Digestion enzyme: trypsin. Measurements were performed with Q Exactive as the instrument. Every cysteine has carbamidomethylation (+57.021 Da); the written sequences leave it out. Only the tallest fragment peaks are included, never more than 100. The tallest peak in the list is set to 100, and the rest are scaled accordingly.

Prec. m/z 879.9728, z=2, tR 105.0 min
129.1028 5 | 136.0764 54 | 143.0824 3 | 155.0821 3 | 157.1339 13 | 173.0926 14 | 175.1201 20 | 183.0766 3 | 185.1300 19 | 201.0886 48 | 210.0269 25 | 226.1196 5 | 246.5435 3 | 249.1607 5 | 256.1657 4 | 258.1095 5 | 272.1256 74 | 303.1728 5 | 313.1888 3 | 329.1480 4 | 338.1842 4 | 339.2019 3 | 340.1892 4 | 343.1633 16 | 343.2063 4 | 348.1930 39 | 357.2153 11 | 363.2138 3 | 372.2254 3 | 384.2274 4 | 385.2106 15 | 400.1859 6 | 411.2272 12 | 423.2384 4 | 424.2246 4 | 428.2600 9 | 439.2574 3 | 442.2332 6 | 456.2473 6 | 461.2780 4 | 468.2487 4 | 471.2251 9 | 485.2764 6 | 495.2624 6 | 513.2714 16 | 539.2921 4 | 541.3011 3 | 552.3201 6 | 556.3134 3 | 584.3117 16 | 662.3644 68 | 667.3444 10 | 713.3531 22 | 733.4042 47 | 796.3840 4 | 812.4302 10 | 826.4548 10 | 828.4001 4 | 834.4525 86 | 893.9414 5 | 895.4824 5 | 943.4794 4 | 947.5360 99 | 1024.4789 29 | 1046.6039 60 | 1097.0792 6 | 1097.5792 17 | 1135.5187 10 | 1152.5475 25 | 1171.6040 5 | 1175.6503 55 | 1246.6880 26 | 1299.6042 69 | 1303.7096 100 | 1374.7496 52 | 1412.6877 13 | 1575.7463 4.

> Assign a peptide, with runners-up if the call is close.
AEALAGAEVLTAPAAFTR (prob. 0.99)

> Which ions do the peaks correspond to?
{"int. AA": 143.0824, "a2": 173.0926, "y1": 175.1201, "b2-18": 183.0766, "b2": 201.0886, "int. ALA": 256.1657, "int. GAE": 258.1095, "b3": 272.1256, "int. ALAG": 313.1888, "int. AGAE": 329.1480, "a4": 357.2153, "b4": 385.2106, "y3": 423.2384, "b5": 456.2473, "a6": 485.2764, "b6-18": 495.2624, "b6": 513.2714, "a7": 556.3134, "b7": 584.3117, "y6": 662.3644, "b8": 713.3531, "y7": 733.4042, "y8": 834.4525, "y9": 947.5360, "y10": 1046.6039, "y11": 1175.6503, "y12": 1246.6880, "y13": 1303.7096, "y14": 1374.7496}
Apparently also in the isolation window: ALYIFQNNEDTLYR [z=2] - b2 185.1300, y2 338.1842, b3 348.1930, b4 461.2780, y4 552.3201, y5 667.3444, y6 796.3840, y8 1024.4789, y10 1299.6042, y11 1412.6877, y12 1575.7463